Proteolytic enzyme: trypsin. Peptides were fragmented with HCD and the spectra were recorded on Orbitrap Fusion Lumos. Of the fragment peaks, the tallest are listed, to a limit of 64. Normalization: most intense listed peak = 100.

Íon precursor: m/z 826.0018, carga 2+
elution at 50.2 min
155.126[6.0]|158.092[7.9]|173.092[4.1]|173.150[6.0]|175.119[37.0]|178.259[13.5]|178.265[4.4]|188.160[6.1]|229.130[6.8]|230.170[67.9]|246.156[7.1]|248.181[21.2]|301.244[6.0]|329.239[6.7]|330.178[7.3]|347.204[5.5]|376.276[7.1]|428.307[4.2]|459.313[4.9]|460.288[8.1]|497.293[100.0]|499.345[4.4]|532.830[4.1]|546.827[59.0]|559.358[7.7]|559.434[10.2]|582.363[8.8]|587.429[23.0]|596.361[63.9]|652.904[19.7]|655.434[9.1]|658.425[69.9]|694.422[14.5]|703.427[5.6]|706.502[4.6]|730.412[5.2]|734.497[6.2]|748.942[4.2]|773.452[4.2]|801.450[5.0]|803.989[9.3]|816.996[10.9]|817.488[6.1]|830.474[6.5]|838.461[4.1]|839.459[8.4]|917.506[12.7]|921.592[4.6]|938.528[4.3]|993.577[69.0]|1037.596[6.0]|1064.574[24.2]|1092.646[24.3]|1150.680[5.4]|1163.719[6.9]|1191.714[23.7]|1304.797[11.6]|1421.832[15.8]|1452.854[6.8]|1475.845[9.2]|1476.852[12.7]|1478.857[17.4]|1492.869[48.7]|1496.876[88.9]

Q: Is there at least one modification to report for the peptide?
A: Yes. Modification(s): a TMT 6/10/11-plex tag on the N-terminus and a TMT 6/10/11-plex tag on K1.

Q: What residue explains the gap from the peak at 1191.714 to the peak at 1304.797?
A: The residue mass of leucine or isoleucine (L/I) is 113.084, which matches the gap of 113.083.

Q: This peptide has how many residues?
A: 11 residues.

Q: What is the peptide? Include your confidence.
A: [TMT6plex]-K[TMT6plex]FSGDVVLTAR
Match confidence: very high, 99%
Also possible: none

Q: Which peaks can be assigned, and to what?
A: 158.092 (y1-NH3); 173.092 (internal TA); 175.119 (y1); 229.130 (y2-NH3); 230.170 (tag ion); 246.156 (y2); 330.178 (y3-NH3); 347.204 (y3); 460.288 (y4); 497.293 (b5(2+)); 546.827 (b6(2+)); 559.358 (y5); 559.434 (a1); 587.429 (b1); 596.361 (b7(2+)); 652.904 (b8(2+)); 658.425 (y6); 694.422 (b9-H2O(2+)); 703.427 (b9(2+)); 706.502 (a2); 734.497 (b2); 773.452 (y7); 816.996 (parent-H2O(2+)); 817.488 (parent-NH3(2+)); 830.474 (y8); 917.506 (y9); 993.577 (b5); 1064.574 (y10); 1092.646 (b6); 1163.719 (a7); 1191.714 (b7); 1304.797 (b8)

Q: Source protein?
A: Carbonyl reductase (NADPH) (LOC100753466, A0A9J7FYQ7), residues 29 to 39 (shared; other genes: 12).